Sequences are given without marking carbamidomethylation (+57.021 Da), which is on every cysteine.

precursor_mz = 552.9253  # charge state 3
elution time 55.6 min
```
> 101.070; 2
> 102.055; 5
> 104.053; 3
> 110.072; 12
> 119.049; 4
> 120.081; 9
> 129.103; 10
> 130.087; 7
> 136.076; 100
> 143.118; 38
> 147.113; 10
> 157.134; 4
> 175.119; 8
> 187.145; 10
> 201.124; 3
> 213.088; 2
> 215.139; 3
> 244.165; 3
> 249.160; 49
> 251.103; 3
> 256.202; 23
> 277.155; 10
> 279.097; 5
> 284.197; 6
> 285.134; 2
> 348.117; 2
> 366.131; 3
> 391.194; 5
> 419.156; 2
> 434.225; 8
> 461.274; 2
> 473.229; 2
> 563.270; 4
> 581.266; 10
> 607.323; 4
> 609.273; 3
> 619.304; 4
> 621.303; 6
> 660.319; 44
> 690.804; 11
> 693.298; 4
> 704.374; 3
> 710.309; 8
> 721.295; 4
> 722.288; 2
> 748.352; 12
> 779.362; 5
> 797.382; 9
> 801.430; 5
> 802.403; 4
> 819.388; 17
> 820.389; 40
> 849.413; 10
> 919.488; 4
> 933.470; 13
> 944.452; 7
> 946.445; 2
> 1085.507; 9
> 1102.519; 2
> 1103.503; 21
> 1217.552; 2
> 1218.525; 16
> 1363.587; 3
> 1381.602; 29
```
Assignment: YLYDSAFHPETGEK
How sure: confident
Error: +4.4 ppm
Matched intensity: 54%
Bonds covered: 10 of 13
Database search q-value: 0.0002
Source protein: Sideroflexin-1-3 (Sfxn1-3, Q9VN13)
Protein positions: 72-85
Taxon: Drosophila melanogaster
Precursor neutral mass: 1655.754 Da
Order not shown by the fragments: Y1-L2, S5-A6, T11-G12
Peak annotations: 136.08: immonium Y | 249.16: a2 | 660.32: y6 | 1381.60: b12 | 110.07: immonium H | 690.80: y12^2+ | 129.10: y1-H2O | 147.11: y1 | 277.16: b2 | 120.08: immonium F | 797.38: y7 | 1085.51: y10-NH3 | 434.23: y4 | 130.09: y1-NH3 | 944.45: y8 | 279.10: internal YD | 102.06: immonium E | 779.36: y7-H2O | 563.27: y5 | 609.27: y11^2+ | 366.13: internal YDS | 1363.59: b12-H2O | 251.10: internal YD-CO | 348.12: internal YDS-H2O | 1102.52: y10 | 285.13: internal FH | 1217.55: y11

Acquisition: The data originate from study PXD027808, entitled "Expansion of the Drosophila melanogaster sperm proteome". In terms of species, the sample is from Drosophila melanogaster. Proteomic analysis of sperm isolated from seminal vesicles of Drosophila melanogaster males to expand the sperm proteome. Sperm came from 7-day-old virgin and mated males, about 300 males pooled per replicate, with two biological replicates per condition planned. Proteolysis was carried out with trypsin. Data were collected on Q Exactive.